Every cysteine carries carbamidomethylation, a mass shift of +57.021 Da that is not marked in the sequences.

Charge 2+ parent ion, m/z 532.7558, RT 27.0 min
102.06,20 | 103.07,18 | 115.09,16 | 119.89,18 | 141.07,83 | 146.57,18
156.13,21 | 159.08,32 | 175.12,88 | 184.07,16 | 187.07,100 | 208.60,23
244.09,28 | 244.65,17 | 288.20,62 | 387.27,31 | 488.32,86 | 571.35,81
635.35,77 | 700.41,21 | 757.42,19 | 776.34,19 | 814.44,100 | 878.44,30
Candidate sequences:
#1 ADGGEM[+15.9949]TVIR, probability 0.99
Modifications: oxidation on M6
Elemental formula: C42H73N13O17S
Monoisotopic mass: 1063.4968 Da
Error: +0.2 ppm
From protein: Low-density lipoprotein receptor-related protein 2 (LRP2, P98164)
Protein's organism: Homo sapiens
Identified fragments: 102.06 is imm E, 159.08 is a2, 175.12 is y1, 187.07 is b2, 244.09 is b3, 288.20 is y2, 387.27 is y3, 488.32 is y4, 571.35 is y5-CH4SO, 635.35 is y5, 757.42 is y7-CH4SO, 814.44 is y8-CH4SO, 878.44 is y8

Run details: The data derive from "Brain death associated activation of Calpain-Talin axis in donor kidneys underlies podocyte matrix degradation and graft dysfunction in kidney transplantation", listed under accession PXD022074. The sample derives from Homo sapiens. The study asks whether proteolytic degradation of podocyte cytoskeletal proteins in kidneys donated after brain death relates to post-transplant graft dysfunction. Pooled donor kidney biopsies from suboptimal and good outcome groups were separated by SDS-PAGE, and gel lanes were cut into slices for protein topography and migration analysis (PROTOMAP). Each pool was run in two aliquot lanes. Recorded for this sample: run type: fraction series; material: kidney cortex biopsy, pooled; fraction: gel slice 02. Proteins were cut into peptides with trypsin. Data acquired on Q Exactive HF.